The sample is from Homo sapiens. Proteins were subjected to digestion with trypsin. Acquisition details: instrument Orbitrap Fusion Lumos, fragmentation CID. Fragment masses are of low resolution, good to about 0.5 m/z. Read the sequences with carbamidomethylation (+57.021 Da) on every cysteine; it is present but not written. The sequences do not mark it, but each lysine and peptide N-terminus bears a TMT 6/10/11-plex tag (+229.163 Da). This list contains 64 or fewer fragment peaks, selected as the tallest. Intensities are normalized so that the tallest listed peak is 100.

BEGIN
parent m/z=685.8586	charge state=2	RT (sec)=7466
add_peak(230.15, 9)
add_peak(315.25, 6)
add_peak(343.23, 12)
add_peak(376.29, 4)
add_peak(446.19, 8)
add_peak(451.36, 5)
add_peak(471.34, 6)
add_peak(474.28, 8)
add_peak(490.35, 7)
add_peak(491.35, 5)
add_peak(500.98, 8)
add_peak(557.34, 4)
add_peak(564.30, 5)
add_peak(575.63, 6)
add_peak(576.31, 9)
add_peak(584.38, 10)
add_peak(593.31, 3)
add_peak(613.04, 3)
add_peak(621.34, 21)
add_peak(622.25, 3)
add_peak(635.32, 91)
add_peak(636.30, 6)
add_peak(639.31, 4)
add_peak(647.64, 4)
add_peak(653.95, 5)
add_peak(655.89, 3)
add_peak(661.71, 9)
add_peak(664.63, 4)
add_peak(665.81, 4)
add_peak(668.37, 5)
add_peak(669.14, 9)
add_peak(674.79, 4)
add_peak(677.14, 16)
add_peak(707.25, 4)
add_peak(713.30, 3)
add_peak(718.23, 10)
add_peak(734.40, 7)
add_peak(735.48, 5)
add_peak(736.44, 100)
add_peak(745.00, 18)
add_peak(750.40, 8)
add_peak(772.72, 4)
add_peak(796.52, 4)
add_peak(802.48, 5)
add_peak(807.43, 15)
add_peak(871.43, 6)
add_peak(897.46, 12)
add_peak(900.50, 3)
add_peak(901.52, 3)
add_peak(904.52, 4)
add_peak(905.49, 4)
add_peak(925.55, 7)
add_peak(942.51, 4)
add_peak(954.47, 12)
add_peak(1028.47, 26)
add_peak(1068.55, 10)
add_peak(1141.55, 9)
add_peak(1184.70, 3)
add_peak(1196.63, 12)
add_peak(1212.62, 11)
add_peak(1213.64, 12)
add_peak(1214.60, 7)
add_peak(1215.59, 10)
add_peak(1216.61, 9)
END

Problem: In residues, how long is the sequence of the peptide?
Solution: Peptide length = 9 residues.

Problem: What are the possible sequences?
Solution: {"LMFDAFNQR": "firm, 99%"}

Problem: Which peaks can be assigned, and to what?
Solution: 315.25 = a1, 343.23 = b1, 446.19 = a2, 474.28 = b2, 564.30 = y4, 593.31 = a3, 621.34 = b3, 622.25 = b3 isotope, 635.32 = y5, 636.30 = y5 isotope, 677.14 = p-H2O 2+, 736.44 = b4, 750.40 = y6, 807.43 = b5, 897.46 = y7, 954.47 = b6, 1028.47 = y8, 1068.55 = b7, 1196.63 = b8